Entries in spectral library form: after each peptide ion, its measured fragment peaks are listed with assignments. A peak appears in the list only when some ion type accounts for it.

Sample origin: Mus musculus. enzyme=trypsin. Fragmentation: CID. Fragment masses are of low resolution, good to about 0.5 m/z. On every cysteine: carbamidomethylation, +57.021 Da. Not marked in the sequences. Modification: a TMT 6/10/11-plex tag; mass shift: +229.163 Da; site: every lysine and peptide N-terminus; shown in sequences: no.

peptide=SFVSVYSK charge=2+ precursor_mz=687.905
317.20 14 [b1]
376.32 32 [y1]
463.20 36 [y2]
535.25 11 [a3]
563.27 56 [b3]
626.34 73 [y3]
632.44 9 [b4-H2O]
650.20 34 [b4]
678.88 100 [precursor-H2O++]
725.22 19 [y4]
731.35 17 [b5-H2O]
749.29 38 [b5]
812.34 76 [y5]
911.31 31 [y6]
999.40 16 [b7]
1058.45 21 [y7]
Probability correct: 99%

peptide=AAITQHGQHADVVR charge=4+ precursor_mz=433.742
392.00 10 [b9+++]
413.18 10 [y7++]
416.59 100 [y11+++]
429.24 12 [precursor-H2O++++]
485.18 6 [b3]
488.13 7 [y4]
509.88 13 [y9++ or b8-H2O++]
559.15 4 [y5]
624.36 28 [y11++]
Probability correct: 99%

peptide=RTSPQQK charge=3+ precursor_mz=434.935
287.75 24 [b3++]
365.34 25 [y4++]
376.30 60 [y1]
386.36 21 [b1]
400.36 38 [b5++]
429.22 100 [precursor-H2O+++]
464.46 23 [b6++]
504.27 80 [y2]
505.32 11 [y2 isotope]
615.34 24 [y3-NH3]
632.34 11 [y3]
729.36 18 [y4]
Probability correct: 99%

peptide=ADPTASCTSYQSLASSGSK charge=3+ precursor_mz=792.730
376.17 27 [y1]
416.15 8 [b2]
463.22 28 [y2]
502.13 8 [y3-H2O]
520.18 49 [y3]
521.14 7 [y3 isotope]
607.14 21 [y4]
633.32 15 [b10-H2O++]
685.25 12 [b5]
694.19 28 [y5]
695.28 5 [y5 isotope]
740.74 25 [b12-H2O++]
749.70 17 [b12++]
765.24 18 [y6]
766.25 7 [y6 isotope]
772.18 6 [b6]
797.43 23 [b13-H2O++]
806.20 12 [b13++]
841.84 100 [b14++]
876.31 9 [b15-H2O++]
885.42 42 [b15++]
919.93 54 [b16-H2O++]
928.89 9 [b16++]
948.42 37 [b17-H2O++ or y8-NH3]
991.85 7 [b18-H2O++]
1001.03 50 [b18++]
1283.35 5 [b10]
Probability correct: 99%